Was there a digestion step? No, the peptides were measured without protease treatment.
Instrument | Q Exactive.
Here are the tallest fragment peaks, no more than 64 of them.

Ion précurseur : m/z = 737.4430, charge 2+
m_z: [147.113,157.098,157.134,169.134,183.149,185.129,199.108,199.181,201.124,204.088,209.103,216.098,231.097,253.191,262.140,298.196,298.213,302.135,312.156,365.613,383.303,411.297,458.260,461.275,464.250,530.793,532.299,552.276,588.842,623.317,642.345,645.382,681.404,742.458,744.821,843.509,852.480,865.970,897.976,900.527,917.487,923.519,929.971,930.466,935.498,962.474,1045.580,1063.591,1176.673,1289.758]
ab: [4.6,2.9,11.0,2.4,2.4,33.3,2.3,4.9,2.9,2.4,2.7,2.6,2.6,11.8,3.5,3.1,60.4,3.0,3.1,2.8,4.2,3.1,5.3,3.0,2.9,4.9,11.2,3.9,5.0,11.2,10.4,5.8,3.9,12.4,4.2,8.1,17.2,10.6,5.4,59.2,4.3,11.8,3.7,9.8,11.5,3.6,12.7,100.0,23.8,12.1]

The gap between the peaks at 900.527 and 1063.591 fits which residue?
The match is tyrosine (Y): gap 163.064, residue mass 163.063.

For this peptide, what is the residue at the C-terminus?
Lysine, written K.

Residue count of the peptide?
It contains 14 residues.

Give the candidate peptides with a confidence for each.
- LALIYGTPRAATVK, probability 99%

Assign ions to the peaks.
1063.591 -> y10 | 298.213 -> b3 | 900.527 -> y9 | 185.129 -> b2 | 1176.673 -> y11 | 1045.580 -> y10-H2O | 742.458 -> y7 | 1289.758 -> y12 | 532.299 -> y10++ | 157.134 -> a2 | 843.509 -> y8 | 645.382 -> y12++ | 588.842 -> y11++ | 147.113 -> y1 | 383.303 -> a4 | 411.297 -> b4 | 461.275 -> int(ALIY) | 201.124 -> int(TV) | 199.108 -> int(TP)

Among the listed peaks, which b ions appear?
b2, b3 and b4.

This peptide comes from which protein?
cAMP-dependent protein kinase type I-beta regulatory subunit (Prkar1b, P12849, Mus musculus), residues 203 to 216; the same sequence is also encoded elsewhere (other genes: 1).